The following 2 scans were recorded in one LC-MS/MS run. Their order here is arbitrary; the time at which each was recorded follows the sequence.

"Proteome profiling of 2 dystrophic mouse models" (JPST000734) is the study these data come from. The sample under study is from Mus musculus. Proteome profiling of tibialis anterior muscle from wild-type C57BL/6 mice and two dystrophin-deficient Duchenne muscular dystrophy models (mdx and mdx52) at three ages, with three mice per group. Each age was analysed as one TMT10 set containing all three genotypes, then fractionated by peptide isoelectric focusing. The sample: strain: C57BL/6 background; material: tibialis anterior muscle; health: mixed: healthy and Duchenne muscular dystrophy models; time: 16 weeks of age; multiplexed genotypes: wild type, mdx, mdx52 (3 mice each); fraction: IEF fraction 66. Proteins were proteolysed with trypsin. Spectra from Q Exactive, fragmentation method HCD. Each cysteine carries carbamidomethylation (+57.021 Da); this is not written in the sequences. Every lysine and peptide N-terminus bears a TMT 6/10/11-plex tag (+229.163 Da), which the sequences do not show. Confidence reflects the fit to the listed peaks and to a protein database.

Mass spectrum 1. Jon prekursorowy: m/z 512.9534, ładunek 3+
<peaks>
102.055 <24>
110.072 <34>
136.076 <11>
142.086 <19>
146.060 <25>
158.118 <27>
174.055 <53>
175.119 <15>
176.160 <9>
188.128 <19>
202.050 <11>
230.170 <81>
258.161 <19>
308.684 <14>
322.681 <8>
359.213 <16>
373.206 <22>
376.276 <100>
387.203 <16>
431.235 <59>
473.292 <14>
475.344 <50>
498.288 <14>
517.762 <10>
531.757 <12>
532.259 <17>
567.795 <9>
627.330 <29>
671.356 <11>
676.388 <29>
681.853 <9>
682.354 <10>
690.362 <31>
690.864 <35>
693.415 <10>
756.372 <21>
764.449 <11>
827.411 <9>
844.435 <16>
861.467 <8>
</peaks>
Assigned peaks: imm. E at 102.055 | cleaved tag at 230.170 | b_2^2 at 258.161 | b_3^2 at 322.681 | b_1 at 359.213 | y_1 at 376.276 | b_4^2 at 387.203 | y_2 at 475.344 | b_2-NH3 at 498.288 | b_6^2 at 531.757 | b_3-NH3 at 627.330 | y_3-NH3 at 676.388 | y_3 at 693.415 | b_4-NH3 at 756.372 | y_4 at 764.449 | b_5-NH3 at 827.411 | b_5 at 844.435
Call: EREEAW(diox)VK
Estimated confidence: very likely
Alternative assignments: none
RT (min): 24.5

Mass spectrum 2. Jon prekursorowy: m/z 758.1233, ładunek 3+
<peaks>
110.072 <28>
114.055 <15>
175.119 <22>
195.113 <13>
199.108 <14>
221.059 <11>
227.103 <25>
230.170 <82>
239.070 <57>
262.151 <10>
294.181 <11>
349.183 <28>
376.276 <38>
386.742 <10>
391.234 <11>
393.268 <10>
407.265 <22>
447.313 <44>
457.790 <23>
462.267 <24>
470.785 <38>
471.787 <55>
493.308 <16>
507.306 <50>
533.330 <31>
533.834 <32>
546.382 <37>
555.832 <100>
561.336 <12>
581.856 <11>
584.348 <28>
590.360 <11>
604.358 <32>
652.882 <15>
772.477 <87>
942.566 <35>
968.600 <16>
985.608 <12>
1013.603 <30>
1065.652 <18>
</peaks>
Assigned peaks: internal-PP at 195.113 | internal-PE-CO at 199.108 | internal-PE at 227.103 | cleaved tag at 230.170 | internal-PPV at 294.181 | y_1 at 376.276 | y_5^2 at 386.742 | internal-PPPV at 391.234 | b_3^2 at 407.265 | y_2 at 447.313 | b_4^2 at 471.787 | b_5^2 at 507.306 | y_8^2 at 533.330 | y_8^2 M+1 at 533.834 | y_3 at 546.382 | b_6^2 at 555.832 | y_9^2 at 581.856 | b_7^2 at 604.358 | b_8^2 at 652.882 | y_5 at 772.477 | b_4 at 942.566 | y_7 at 968.600 | a_5 at 985.608 | b_5 at 1013.603 | y_8 at 1065.652
Call: PKEEAPPPPVPEVAK
Estimated confidence: near certain
Alternative assignments: none
RT (min): 38.1